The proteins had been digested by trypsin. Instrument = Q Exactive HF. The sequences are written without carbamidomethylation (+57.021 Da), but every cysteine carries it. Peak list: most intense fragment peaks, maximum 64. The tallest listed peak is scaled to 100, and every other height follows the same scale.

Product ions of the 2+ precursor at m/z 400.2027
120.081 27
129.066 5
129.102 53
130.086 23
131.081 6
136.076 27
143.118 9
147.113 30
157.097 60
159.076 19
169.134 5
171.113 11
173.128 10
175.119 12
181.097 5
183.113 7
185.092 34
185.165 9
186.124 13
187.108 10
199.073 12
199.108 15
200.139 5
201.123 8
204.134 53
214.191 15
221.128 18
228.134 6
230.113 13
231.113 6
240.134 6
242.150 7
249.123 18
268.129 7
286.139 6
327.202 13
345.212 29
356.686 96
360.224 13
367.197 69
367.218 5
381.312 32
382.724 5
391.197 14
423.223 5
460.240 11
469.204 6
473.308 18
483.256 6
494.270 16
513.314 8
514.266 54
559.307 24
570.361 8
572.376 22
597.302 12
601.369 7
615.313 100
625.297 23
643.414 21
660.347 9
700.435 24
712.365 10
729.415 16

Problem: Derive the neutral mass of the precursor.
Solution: Mass (neutral) 798.391 Da, computed as (m/z − 1.00728) × 2.

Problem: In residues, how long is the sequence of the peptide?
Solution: It contains 7 residues.

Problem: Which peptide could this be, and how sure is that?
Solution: SPTFYGK
Probability correct: 99%

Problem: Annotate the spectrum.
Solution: imm F at 120.08 | y1-H2O at 129.10 | y1-NH3 at 130.09 | imm Y at 136.08 | y1 at 147.11 | a2 at 157.10 | PT-CO internal at 171.11 | PT-H2O internal at 181.10 | b2 at 185.09 | y2-H2O at 186.12 | y2-NH3 at 187.11 | PT internal at 199.11 | y2 at 204.13 | y4-NH3^2 at 249.12 | b3-H2O at 268.13 | b3 at 286.14 | y6^2 at 356.69 | y3 at 367.20 | precursor-H2O^2 at 391.20 | TFYG internal at 469.20 | y4 at 514.27 | y5-H2O at 597.30 | y5 at 615.31 | y6 at 712.37

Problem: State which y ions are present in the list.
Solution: y1, y2, y3, y4, y5 and y6.

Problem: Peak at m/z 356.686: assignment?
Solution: The peak at m/z 356.686 belongs to y6^2, i.e. the last 6 residues (PTFYGK), charge 2+.

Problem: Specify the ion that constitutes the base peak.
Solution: The signal at m/z 615.313 corresponds to y5, namely the last 5 residues (TFYGK), charge 1+.

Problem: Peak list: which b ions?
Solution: b2 and b3.